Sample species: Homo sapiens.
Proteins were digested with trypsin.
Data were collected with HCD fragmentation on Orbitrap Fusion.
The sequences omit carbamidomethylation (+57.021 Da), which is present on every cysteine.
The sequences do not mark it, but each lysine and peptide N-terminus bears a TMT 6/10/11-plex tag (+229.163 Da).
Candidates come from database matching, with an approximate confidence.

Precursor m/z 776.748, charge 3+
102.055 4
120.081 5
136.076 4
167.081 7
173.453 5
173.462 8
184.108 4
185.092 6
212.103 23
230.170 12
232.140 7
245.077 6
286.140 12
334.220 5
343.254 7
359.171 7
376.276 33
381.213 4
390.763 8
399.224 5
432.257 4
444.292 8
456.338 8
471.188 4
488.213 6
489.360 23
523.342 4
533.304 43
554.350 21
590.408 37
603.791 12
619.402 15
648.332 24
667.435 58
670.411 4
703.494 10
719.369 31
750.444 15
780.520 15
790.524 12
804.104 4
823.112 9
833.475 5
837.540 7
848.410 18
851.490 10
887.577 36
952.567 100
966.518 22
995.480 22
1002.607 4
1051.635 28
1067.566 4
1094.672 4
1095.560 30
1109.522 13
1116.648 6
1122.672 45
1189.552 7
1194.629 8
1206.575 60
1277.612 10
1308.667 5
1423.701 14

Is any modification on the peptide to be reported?
Yes. On the peptide: deamidation on N16.

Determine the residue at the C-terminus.
Arginine, symbol R.

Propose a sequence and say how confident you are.
PGGLLLGDVAPNFEAN[Deamidated]TTVGR
Probability correct: 0.99

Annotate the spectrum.
232.140 = y2, 432.257 = y4, 533.304 = y5, 648.332 = y6, 719.369 = y7, 848.410 = y8, 995.480 = y9, 1109.522 = y10, 1206.575 = y11, 603.791 = y11(2+), 1277.612 = y12, 554.350 = b4, 667.435 = b5, 780.520 = b6, 837.540 = b7, 952.567 = b8, 1051.635 = b9, 1122.672 = b10, 1189.552 = y11-NH3, 1094.672 = a10, 184.108 = internal-PN-CO, 212.103 = internal-PN, 286.140 = internal-LGD, 359.171 = internal-PNF, 399.224 = internal-LLGD, 488.213 = internal-PNFE, 102.055 = imm(E), 120.081 = imm(F), 230.170 = whole tag

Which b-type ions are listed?
b4, b5, b6, b7, b8, b9 and b10.

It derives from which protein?
Peroxiredoxin-6 (PRDX6, P30041), residues 2 to 22.

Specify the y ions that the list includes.
y2, y4, y5, y6, y7, y8, y9, y10, y11 and y12.

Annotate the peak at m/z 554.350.
That peak, m/z 554.350, is b4: the first 4 residues (PGGL), charge 1+.